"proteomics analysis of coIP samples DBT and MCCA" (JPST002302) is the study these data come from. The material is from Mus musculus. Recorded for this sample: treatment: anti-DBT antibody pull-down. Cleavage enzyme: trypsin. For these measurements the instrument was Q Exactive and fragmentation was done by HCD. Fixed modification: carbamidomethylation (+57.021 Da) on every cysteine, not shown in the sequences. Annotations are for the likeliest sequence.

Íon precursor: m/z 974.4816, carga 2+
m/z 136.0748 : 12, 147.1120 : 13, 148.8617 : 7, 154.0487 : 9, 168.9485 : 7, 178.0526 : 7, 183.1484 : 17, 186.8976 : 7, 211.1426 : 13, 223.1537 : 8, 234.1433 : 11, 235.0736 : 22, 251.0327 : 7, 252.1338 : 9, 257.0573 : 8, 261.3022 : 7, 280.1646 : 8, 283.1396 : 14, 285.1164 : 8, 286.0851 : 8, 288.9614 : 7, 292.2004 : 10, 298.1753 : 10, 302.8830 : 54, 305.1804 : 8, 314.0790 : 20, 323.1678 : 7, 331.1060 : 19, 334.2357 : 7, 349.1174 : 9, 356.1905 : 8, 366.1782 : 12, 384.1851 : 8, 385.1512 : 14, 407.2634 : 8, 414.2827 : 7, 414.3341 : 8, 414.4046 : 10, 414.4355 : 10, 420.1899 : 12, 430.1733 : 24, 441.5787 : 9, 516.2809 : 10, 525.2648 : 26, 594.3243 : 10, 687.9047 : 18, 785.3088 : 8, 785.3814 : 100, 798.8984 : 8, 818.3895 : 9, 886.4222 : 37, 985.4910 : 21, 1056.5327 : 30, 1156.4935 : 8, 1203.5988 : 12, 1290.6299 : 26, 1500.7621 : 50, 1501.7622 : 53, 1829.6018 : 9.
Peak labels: immonium Y 136.0748 | y1 147.1120 | PL-CO internal 183.1484 | PL internal 211.1426 | y2 234.1433 | SM(+15.99) internal 235.0736 | PLS-H2O internal 280.1646 | b4-H2O 283.1396 | PLS internal 298.1753 | y3 305.1804 | b5-CH4SO 384.1851 | b5-H2O 430.1733 | PLSFA internal 516.2809 | y5 525.2648 | b7-CH4SO 594.3243 | y7 785.3814 | y8 886.4222 | y9 985.4910 | y10 1056.5327 | y11 1203.5988 | y12 1290.6299 | y14 1500.7621 | y14 isotope 1501.7622
Match: GGVSM(+15.99)PLSFAVTPYGYASK
Match confidence: very high
PTMs: oxidation on M5
Elemental formula: C89H134N20O27S
Calculated monoisotopic mass: 1946.9448 Da
Error: +2.0 ppm
Intensity explained: 58%
Cleavages seen: 11 of 18
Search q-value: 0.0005
Protein match: Myomesin-1 (Myom1, Q62234)
Residues: 364-382
Taxon: Mus musculus
Precursor neutral mass: 1946.949 Da
Residues whose order the peaks leave open: G1-M5, P6-L7, P13-Y14, G15-Y16